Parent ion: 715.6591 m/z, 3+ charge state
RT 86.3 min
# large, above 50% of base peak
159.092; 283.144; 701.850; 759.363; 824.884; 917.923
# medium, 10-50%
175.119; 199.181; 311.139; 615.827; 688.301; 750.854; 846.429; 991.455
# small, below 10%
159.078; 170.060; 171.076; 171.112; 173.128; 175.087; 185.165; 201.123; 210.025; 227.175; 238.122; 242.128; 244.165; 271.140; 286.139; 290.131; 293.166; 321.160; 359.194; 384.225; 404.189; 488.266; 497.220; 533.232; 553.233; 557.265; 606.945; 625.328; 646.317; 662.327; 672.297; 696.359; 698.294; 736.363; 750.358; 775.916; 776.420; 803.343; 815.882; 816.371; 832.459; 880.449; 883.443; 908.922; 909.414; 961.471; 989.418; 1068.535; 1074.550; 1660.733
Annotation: 175.12 [y1] | 404.19 [y3] | 533.23 [y4] | 646.32 [y5] | 846.43 [y7] | 1074.55 [y9] | 615.83 [y10^2] | 701.85 [y12^2] | 759.36 [y13^2] | 824.88 [y14^2] | 917.92 [y15^2] | 991.46 [y16^2] | 311.14 [b2] | 497.22 [b3] | 750.36 [y13-H2O^2] | 750.85 [y13-NH3^2] | 815.88 [y14-H2O^2] | 816.37 [y14-NH3^2] | 908.92 [y15-H2O^2] | 909.41 [y15-NH3^2] | 283.14 [a2] | 173.13 [SL-CO internal] | 199.18 [LL-CO internal] | 201.12 [SL internal] | 227.18 [LL internal] | 159.09 [Imm-W]
Peptide matches: {"YFWMN[Deamidated]GDRIDSLLENDR": "99%"}
Modified residues: deamidation on N5
Calculated mass: 2143.9633 Da
Precursor error: -3.6 ppm
Matched intensity: 79%
Bonds covered: 12 of 16
From protein: Clusterin (CLU, P10909)
Location: 151-167
Observed mass: 2143.955 Da

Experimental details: Sample origin: Homo sapiens. The sample: material: lung tissue; clinical group: adjacent non-malignant lung tissue; method: nanoLC-MS/MS, Q Exactive Plus, data-dependent, label-free. Dissociation method: HCD.